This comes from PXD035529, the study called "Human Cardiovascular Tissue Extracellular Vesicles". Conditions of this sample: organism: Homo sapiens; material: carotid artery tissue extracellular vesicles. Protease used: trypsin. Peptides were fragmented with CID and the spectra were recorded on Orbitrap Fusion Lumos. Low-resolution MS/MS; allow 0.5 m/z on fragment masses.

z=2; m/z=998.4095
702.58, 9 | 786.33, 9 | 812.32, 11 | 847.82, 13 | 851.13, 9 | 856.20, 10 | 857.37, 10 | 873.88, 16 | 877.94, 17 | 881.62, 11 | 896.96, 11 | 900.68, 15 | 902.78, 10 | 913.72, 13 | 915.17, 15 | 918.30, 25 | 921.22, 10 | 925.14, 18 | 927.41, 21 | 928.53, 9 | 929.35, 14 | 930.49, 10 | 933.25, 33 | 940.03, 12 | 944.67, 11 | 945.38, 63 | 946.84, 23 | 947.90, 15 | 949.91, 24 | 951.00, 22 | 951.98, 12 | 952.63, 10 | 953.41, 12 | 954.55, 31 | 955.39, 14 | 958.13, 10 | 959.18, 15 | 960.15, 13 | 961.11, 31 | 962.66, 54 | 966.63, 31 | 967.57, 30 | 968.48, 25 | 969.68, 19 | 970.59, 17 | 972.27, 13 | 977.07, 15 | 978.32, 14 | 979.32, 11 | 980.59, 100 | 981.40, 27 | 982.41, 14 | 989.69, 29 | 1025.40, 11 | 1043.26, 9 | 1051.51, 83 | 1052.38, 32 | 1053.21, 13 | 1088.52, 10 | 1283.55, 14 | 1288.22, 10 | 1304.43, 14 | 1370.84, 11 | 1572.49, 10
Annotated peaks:
786.33,y(6)
857.37,y(7)
925.14,y(15)(2+)
927.41,b(7)-H2O
928.53,b(7)-H2O isotope
945.38,b(7)
954.55,y(8)
955.39,y(8) isotope
989.69,prec-H2O(2+)
1025.40,b(8)-NH3
1051.51,y(9)
1052.38,y(9) isotope
1572.49,y(13)
Putative IDs:
1) M(ox)LYDM(diox)ENPPADEYFGR (prob. 40%)
Observed mass: 1994.804 Da